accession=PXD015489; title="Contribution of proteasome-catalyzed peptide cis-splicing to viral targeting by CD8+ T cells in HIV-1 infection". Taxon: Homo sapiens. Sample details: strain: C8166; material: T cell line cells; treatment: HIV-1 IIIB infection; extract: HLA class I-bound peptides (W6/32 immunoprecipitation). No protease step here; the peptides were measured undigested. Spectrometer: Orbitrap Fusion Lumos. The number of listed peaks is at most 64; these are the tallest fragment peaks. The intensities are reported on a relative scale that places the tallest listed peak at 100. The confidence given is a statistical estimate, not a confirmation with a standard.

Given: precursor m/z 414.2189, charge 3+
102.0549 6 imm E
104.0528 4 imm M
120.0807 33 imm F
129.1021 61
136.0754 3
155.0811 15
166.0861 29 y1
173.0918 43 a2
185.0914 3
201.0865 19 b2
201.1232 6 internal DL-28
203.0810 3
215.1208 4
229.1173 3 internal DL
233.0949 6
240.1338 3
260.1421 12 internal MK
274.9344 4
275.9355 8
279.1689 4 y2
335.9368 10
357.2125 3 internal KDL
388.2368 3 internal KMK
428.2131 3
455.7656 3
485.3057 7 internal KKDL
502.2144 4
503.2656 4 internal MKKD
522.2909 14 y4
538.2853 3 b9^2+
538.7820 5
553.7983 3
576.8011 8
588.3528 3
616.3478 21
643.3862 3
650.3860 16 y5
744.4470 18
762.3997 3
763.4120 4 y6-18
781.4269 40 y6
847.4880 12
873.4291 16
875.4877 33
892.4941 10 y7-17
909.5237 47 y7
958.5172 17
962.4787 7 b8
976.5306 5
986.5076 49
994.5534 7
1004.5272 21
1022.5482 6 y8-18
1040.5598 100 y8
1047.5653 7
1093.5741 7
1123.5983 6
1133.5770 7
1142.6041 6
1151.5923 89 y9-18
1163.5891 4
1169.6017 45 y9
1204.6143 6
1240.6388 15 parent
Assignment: AEMKMKKDLF
Reliability: confident
Modified residues: none
Elemental formula: C55H93N13O15S2
Calculated monoisotopic mass: 1239.6356 Da
Bond coverage: 8 of 9
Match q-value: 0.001
Source protein: Quinone oxidoreductase-like protein 1 (CRYZL1, O95825)
Protein's organism: Homo sapiens
Order not shown by the fragments: K7-D8